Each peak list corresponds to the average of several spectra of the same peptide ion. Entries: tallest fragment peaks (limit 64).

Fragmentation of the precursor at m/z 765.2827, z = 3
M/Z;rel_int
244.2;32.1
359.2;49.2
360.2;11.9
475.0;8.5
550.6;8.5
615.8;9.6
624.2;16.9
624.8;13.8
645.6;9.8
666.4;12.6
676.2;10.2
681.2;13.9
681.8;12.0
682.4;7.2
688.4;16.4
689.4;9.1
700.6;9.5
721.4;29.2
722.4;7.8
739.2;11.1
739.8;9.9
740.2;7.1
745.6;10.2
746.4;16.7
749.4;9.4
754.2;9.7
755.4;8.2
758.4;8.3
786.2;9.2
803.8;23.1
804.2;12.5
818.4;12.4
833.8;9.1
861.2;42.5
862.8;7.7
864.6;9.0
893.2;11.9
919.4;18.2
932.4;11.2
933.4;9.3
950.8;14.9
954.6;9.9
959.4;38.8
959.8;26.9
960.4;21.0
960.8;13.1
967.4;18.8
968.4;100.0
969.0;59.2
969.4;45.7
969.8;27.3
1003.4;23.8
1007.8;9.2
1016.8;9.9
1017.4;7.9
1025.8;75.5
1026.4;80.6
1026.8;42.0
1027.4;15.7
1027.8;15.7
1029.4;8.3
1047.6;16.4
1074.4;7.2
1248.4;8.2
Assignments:
244.2	y2 +PK
359.2	y3 +D
688.4	y6 +DDV
932.4	y8 +DE
1003.4	b9
624.2	b11^2 +DE
681.8	b12^2 +D
739.2	b13^2 +D
803.8	b14^2 +E
861.2	b15^2 +D
968.4	b17^2 +DV
1025.8	b18^2 +D
1074.4	b19^2 +P
1029.4	y9-H2O
959.4	b17-H2O^2
360.2	y3 isotope
689.4	y6 isotope
Peptide candidates:
1) RGADDDEDEDEDDEDDVDPK, 0.90
Theoretical neutral mass: 2292.8262 Da
From protein: Prothymosin alpha-B (ptmab, A5PLC8)
Position in protein: 82-101
Residues whose order the peaks leave open: R1-E9, D10-E11, D16-V17

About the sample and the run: The sample was prepared from Danio rerio. Precursor fragmentation: CID. Fragment m/z values are accurate only to about 0.5.